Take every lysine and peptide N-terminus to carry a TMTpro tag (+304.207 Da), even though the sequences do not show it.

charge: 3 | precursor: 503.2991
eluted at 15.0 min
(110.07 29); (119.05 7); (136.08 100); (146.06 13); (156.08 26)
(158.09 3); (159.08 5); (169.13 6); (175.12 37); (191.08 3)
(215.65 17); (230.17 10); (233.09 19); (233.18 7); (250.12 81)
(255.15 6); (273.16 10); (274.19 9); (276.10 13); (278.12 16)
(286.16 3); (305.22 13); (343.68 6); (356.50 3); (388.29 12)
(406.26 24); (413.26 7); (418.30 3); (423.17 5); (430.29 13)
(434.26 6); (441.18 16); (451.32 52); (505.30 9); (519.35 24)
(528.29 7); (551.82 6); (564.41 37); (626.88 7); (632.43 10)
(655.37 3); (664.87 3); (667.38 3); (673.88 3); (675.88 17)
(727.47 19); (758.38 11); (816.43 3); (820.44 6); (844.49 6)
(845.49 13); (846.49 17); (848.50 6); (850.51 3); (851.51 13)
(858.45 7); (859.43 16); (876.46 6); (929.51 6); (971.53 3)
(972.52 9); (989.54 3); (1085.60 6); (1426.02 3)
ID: TILTTEDRVR 99%
Chemical formula: C58[13C]7H115N17[15N]2O21; Monoisotopic mass: 1506.8690 Da; Precursor error: +4.3 ppm; Explained intensity: 28%; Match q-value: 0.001; Protein match: Flavin-containing monooxygenase 5 (Fmo5, P97872); Organism: Mus musculus; Measured neutral mass: 1506.875 Da
Matched peaks: 158.09: y1-17, 175.12: y1, 215.65: y3^2, 273.16: y4^2, 274.19: y2, 305.22: tag ion, 406.26: b1, 413.26: y3-17, 430.29: y3, 519.35: b2, 528.29: y4-17, 551.82: y9^2, 632.43: b3, 758.38: y6-17, 858.45: y7-18, 859.43: y7-17, 876.46: y7, 971.53: y8-18, 972.52: y8-17, 989.54: y8, 1085.60: y9-17

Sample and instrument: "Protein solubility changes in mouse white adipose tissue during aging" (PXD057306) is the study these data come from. This one is from Mus musculus. Conditions of this sample: run type: fraction series; material: white adipose tissue; fraction: basic pH reverse phase fraction 26. The protein sample was treated with trypsin for digestion. Which instrument and fragmentation? Q Exactive HF and HCD.